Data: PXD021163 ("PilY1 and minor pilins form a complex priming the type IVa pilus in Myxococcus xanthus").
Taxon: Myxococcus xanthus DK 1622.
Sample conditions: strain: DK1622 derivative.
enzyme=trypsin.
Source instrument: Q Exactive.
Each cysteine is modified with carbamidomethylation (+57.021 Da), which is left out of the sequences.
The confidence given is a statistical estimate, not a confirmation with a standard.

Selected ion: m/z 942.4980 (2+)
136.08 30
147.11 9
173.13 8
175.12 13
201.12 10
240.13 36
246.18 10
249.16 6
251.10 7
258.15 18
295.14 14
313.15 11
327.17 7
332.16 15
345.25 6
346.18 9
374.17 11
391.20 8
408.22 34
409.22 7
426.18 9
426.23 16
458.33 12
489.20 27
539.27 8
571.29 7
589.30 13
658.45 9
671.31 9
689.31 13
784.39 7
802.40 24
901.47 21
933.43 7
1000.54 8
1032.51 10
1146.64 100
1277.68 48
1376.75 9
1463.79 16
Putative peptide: GSIYSVMPFEN[Deamidated]SLLVVK
Probability correct: 95%
Lower-ranked matches: none
Mods: deamidation on N11; Formula: C87H138N18O26S; Bond coverage: 10 of 16; Taxon: Myxococcus xanthus; Precursor neutral mass: 1882.981 Da; Order not shown by the fragments: G1-I3, P8-N11, S12-L13
Assigned peaks: 136.08 [immonium Y] | 147.11 [y1] | 173.13 [int. SI-CO] | 201.12 [int. SI] | 240.13 [b3-H2O] | 246.18 [y2] | 251.10 [int. YS] | 258.15 [b3] | 345.25 [y3] | 374.17 [int. PFE] | 458.33 [y4] | 489.20 [int. PFEN[Deamidated]] | 589.30 [b6-H2O] | 658.45 [y6] | 689.31 [int. PFEN[Deamidated]SL] | 1146.64 [y10] | 1277.68 [y11] | 1376.75 [y12] | 1463.79 [y13]